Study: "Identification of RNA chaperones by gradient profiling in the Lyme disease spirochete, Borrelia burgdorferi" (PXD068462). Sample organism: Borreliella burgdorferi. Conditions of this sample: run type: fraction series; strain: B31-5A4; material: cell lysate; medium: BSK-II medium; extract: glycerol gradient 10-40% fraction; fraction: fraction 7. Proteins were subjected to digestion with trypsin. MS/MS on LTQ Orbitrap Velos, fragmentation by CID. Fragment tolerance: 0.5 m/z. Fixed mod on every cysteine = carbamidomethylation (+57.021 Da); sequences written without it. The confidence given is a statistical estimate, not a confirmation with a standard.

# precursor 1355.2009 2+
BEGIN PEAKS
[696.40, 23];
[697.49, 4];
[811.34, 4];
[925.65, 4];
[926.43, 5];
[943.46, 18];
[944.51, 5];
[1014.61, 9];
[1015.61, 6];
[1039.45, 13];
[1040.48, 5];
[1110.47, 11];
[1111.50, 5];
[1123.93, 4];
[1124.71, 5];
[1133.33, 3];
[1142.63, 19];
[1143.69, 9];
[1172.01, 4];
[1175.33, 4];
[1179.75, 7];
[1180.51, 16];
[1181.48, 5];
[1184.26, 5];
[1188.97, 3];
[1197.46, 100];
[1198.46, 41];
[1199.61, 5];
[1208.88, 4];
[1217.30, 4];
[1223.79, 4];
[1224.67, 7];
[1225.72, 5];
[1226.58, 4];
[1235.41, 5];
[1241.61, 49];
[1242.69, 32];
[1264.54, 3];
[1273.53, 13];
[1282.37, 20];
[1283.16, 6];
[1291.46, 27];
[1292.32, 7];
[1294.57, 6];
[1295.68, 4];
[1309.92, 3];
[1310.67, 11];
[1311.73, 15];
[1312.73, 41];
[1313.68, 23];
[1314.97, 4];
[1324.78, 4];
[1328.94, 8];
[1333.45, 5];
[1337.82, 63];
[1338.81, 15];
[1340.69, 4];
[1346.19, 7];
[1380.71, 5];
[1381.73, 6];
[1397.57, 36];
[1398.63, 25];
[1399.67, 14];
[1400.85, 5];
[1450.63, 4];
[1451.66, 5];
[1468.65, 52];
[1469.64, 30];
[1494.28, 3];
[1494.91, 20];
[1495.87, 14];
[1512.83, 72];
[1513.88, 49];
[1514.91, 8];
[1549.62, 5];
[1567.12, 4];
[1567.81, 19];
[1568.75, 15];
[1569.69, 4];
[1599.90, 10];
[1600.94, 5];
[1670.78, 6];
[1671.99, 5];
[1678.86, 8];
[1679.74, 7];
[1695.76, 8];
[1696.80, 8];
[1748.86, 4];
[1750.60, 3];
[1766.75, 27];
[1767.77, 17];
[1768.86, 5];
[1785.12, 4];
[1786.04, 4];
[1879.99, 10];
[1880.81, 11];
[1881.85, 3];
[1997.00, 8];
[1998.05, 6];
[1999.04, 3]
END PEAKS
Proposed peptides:
  KITTKEEIAQVASISANNDSYIGEK (confidence 99%)
Matched intensity: 77%; Bond coverage: 13 of 24; Source protein: Chaperonin GroEL (groEL, P0C923); Protein's organism: Borreliella burgdorferi; Residues the ladder does not order: I2-E7, S20-K25
Assigned peaks: 696.40 -> y6, 697.49 -> y6 isotope, 811.34 -> y7, 925.65 -> b8-H2O, 926.43 -> b8-NH3, 943.46 -> b8, 944.51 -> b8 isotope, 1014.61 -> b9, 1015.61 -> b9 isotope, 1039.45 -> y9, 1040.48 -> y9 isotope, 1110.47 -> y10, 1111.50 -> y10 isotope, 1142.63 -> b10, 1143.69 -> b10 isotope, 1180.51 -> y11-NH3, 1181.48 -> y11-NH3 isotope, 1197.46 -> y11, 1198.46 -> y11 isotope, 1223.79 -> b11-H2O, 1224.67 -> b11-NH3, 1225.72 -> b11-NH3 isotope, 1241.61 -> b11, 1242.69 -> b11 isotope, 1282.37 -> b24^2 or y24-H2O^2, 1291.46 -> y24^2, 1310.67 -> y12, 1312.73 -> b12, 1313.68 -> b12 isotope, 1346.19 -> parent-H2O^2, 1381.73 -> b13-H2O, 1397.57 -> y13, 1398.63 -> y13 isotope, 1450.63 -> y14-H2O, 1451.66 -> y14-NH3, 1468.65 -> y14, 1469.64 -> y14 isotope, 1494.91 -> b14-H2O, 1495.87 -> b14-H2O isotope, 1512.83 -> b14, 1513.88 -> b14 isotope, 1549.62 -> y15-H2O, 1567.81 -> y15, 1568.75 -> y15 isotope, 1599.90 -> b15, 1600.94 -> b15 isotope, 1670.78 -> b16, 1695.76 -> y16, 1696.80 -> y16 isotope, 1748.86 -> y17-H2O, 1766.75 -> y17, 1767.77 -> y17 isotope, 1879.99 -> y18, 1880.81 -> y18 isotope, 1997.00 -> b19-NH3, 1998.05 -> b19-NH3 isotope